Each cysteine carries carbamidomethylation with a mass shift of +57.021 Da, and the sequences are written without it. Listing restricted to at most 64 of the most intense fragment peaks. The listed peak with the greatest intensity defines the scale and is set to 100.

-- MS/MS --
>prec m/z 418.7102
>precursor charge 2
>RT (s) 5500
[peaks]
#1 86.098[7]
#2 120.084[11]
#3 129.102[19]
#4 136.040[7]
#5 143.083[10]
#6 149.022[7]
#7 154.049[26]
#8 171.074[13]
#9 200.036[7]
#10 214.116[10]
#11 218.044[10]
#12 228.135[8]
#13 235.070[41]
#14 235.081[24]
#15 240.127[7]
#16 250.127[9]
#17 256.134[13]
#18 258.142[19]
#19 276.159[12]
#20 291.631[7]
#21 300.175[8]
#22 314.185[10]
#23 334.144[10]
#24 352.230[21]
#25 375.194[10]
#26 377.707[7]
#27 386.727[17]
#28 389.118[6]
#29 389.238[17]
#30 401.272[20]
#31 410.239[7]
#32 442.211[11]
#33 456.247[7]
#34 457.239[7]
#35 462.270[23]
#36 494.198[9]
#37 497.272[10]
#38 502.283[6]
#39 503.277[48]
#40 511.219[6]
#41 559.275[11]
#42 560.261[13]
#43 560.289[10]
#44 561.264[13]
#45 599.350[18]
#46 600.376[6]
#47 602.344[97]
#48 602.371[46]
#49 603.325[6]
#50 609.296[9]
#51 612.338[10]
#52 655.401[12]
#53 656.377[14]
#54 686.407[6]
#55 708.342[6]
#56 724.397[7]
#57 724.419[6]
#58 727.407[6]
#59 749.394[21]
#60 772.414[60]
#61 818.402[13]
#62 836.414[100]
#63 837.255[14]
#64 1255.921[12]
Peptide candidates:
#1 SM[+15.9949]VNLEK, probability 99%
Mods: oxidation on M2 | Mass error: -6.1 ppm | Bond coverage: 5 of 6 | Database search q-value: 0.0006 | Observed mass: 835.406 Da | Residues the ladder does not order: E6-K7
Peak annotations: {"imm(L/I)": 86.10, "y1-H2O": 129.10, "y2-H2O": 258.14, "y2": 276.16, "b3": 334.14, "y6 2+": 375.19, "y3": 389.24, "b5-CH4SO": 497.27, "y4": 503.28, "b5": 561.26, "y5": 602.34, "y6": 749.39, "prec": 836.41}

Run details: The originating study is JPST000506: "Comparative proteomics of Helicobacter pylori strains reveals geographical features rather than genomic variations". Recorded for this sample: organism: Helicobacter pylori. The peptides come from proteins digested with trypsin.